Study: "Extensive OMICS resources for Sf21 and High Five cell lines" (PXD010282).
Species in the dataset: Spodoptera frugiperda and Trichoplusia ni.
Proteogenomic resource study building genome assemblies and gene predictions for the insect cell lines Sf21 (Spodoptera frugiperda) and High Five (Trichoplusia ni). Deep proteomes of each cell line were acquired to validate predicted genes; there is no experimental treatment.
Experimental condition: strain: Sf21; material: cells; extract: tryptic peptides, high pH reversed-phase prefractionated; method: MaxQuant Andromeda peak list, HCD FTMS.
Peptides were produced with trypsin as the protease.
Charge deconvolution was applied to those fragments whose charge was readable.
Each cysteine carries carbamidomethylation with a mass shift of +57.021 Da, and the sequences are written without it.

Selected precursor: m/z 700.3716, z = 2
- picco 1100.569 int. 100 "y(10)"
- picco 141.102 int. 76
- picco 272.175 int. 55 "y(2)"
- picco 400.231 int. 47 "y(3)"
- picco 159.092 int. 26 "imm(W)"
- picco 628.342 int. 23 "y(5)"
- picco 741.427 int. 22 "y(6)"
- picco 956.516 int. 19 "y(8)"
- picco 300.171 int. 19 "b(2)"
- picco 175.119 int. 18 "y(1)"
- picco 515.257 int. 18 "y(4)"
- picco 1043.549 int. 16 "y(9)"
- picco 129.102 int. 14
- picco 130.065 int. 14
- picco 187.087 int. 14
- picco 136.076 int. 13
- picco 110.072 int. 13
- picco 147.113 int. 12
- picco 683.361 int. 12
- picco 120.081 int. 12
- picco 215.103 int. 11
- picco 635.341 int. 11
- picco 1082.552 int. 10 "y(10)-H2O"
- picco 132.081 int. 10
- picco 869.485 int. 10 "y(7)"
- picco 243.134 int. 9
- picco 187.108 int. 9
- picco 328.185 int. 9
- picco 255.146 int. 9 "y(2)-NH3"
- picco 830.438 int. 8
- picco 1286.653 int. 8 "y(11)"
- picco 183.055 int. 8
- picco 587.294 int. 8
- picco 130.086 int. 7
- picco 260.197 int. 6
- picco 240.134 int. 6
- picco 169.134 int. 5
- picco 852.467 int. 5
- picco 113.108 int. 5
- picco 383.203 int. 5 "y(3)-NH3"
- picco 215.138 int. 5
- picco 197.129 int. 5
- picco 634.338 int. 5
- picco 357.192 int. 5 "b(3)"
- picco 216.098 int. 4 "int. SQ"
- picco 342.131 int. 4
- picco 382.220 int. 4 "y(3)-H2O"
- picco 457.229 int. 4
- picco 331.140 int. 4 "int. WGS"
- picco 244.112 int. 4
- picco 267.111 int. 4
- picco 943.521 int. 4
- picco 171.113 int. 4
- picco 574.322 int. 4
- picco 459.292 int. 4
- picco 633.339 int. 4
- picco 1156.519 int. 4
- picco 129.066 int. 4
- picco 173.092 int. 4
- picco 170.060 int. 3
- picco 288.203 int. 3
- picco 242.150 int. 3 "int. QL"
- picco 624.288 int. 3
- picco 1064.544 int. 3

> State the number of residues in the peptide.
The peptide is 12 residues long.

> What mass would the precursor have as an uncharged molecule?
1398.729 Da, i.e. (m/z − 1.00728) × 2.

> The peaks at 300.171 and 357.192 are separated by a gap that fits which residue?
The difference is 57.021, which corresponds to glycine (G), residue mass 57.021.

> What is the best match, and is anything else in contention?
IWGSSQLIDQPR (confidence 99%)

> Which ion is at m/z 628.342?
At m/z 628.342: y(5), corresponding to the last 5 residues (IDQPR), charge 1+.

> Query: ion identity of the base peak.
You are looking at y(10) at m/z 1100.569, which corresponds to the last 10 residues (GSSQLIDQPR), charge 1+.